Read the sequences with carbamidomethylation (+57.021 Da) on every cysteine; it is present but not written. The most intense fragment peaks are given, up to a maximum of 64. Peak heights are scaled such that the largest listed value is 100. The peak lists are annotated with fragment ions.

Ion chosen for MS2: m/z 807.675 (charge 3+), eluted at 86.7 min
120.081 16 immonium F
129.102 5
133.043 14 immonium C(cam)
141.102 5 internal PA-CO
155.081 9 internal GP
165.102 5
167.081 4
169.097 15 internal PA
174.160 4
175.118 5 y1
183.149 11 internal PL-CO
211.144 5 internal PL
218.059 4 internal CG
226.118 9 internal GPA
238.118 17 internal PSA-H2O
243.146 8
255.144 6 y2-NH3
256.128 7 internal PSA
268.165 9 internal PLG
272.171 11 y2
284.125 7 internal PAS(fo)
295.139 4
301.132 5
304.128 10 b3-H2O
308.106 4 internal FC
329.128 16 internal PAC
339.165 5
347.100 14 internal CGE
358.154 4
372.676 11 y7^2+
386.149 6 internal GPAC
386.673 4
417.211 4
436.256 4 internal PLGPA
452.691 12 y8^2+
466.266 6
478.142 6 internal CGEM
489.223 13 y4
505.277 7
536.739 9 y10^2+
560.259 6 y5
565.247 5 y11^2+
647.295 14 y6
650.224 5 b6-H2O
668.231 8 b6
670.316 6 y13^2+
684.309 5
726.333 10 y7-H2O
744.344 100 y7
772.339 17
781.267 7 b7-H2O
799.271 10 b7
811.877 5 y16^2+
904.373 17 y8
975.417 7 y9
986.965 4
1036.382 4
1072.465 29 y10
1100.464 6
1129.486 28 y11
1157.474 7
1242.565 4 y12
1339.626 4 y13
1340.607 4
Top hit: SSFCGEMPAS(fo)PLGPACPSAGCPR
ID confidence: high
Protein: Solute carrier family 15 member 3 (SLC15A3, Q8IY34)
Organism: Homo sapiens

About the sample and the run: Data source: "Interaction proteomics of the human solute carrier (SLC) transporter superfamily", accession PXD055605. This sample is of Homo sapiens origin. Affinity purification–mass spectrometry map of protein interactors for about 400 human solute carrier transporters, each expressed as a doxycycline-inducible strep-HA-tagged bait in HEK 293 cells. This subset holds two biological replicate pulldowns of a single bait, SLC15A3. Sample conditions: strain: HEK 293 Jump In T-REx; material: cells; genotype: overexpression of strep-HA-tagged SLC15A3; treatment: doxycycline induction; dose: 1 µg/mL doxycycline; time: 24 h induction; medium: high-glucose DMEM with 10% FBS; extract: StrepTactin affinity purification. Digestion was done with trypsin. Instrument: Q Exactive; fragmentation: HCD.